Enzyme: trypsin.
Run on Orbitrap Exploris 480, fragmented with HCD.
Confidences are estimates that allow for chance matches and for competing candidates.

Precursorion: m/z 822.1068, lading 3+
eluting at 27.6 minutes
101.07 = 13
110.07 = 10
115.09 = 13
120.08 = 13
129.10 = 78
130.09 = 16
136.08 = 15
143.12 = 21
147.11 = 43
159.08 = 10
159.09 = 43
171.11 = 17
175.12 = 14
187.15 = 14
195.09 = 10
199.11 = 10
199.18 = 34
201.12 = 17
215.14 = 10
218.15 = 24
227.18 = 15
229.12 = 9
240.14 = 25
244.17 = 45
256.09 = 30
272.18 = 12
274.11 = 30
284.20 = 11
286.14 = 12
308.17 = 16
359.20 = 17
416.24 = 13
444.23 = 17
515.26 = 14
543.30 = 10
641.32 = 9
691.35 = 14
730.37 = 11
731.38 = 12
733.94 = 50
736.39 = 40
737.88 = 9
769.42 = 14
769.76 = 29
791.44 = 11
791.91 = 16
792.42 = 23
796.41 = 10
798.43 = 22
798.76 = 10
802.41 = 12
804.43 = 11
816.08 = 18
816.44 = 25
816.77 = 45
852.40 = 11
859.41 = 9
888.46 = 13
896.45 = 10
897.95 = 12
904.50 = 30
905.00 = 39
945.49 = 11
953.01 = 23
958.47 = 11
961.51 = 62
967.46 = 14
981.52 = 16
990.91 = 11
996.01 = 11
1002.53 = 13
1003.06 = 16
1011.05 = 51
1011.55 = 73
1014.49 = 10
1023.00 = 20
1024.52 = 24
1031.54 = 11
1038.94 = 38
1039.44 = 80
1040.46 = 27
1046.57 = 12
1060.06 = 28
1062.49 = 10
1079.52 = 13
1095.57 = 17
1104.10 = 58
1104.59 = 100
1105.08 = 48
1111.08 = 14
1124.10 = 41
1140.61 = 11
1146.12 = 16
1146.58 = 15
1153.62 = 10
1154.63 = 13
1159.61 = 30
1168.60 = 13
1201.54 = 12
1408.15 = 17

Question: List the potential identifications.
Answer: ASVWVNPEDRPLGRDELLAQAK
Match probability: 99%

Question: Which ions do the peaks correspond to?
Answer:
y1-H2O 129.10
y18++ 13C 1011.55
y17++ 961.51
y19++ 1104.10
y18++ 1011.05
y13++ 733.94
precursor-NH3+++ 13C 816.77
Imm-W 159.09
y1 147.11
b20++ 1124.10
b7-H2O 736.39
y16++ 13C 905.00
y16++ 904.50
b21++ 1159.61
b19++ 1060.06
b3-H2O 240.14
precursor-NH3+++ 816.44
b18++ 1024.52
y2 218.15
y17-NH3++ 953.01
y21+++ 798.43
y2-NH3 201.12
b4 444.23
y19-NH3++ 1095.57
y1-NH3 130.09
y20+++ 769.42
y18-NH3++ 1002.53
Imm-Q 101.07
y14++ 791.44
y20++ 1153.62
b2 159.08
b5 543.30